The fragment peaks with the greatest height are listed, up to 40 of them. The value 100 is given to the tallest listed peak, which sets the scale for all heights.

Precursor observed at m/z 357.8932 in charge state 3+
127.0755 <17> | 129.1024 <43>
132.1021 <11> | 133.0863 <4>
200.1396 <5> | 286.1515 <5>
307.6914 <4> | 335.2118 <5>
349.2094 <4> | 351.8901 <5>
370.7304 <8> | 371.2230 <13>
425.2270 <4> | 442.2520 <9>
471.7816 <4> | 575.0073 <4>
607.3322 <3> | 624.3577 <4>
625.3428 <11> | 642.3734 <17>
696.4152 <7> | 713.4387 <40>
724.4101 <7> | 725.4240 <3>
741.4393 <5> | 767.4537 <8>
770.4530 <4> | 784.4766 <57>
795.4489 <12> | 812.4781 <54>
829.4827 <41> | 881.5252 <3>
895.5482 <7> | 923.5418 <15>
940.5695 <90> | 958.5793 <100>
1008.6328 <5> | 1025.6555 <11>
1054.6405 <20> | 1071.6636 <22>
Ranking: {"RERVTVAKL": 0.99}
Modifications: none; Precursor error: +1.6 ppm; Neutral mass: 1070.658 Da; Order not shown by the fragments: R1-E2, V4-T5
Interpreted peaks:
132.1021 → y1
286.1515 → b2
351.8901 → precursor-H2O 3+
371.2230 → b6 2+
425.2270 → b3-NH3
442.2520 → b3
624.3577 → b5-H2O
625.3428 → b5-NH3
642.3734 → b5
713.4387 → a6
724.4101 → b6-NH3
741.4393 → b6
784.4766 → a7
795.4489 → b7-NH3
812.4781 → b7
923.5418 → b8-NH3
940.5695 → b8
1071.6636 → precursor

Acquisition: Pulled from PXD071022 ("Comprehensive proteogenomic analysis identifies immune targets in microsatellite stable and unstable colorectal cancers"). The sample originates from Homo sapiens. Sample conditions: material: primary tumor tissue (large intestine); clinical group: colorectal adenocarcinoma; extract: HLA class I peptides (W6/32 immunoprecipitation). No protease step here; the peptides were measured undigested. Note that the instrument was Orbitrap Ascend.